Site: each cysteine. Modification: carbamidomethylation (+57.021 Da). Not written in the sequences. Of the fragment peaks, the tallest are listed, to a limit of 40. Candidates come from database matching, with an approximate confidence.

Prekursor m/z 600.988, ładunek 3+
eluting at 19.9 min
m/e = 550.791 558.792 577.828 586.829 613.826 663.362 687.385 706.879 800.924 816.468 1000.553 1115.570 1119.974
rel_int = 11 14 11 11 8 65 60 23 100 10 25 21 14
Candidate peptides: {"TVSTSPIDGQKPGTSGLR": 0.90}
Molecular formula: C75H129N23O28 | Calculated mass: 1799.9377 Da | Explained intensity: 79% | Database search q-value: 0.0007 | Observed mass: 1799.942 Da | Order not fixed by the main ion series: T1-V2, S3-T4, P6-I7, G9-K11, P12-R18
Interpreted peaks: 663.36 (y13++) | 687.39 (y7+) | 706.88 (y14++) | 800.92 (y16++) | 1000.55 (y10+) | 1115.57 (y11+)

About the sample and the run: Species: Arabidopsis thaliana. In vivo substrate trapping of the chloroplast chaperone CLPC1 in Arabidopsis thaliana. Rosette leaf extracts from plants expressing STREPII-tagged CLPC1 wild type or a Walker B trap mutant were affinity purified and analysed by gel-slice LC-MS/MS to find enriched interactors. Sample details: material: rosette leaf, StrepTactin affinity eluate. Cleaved with trypsin. The measurements were made on Q Exactive.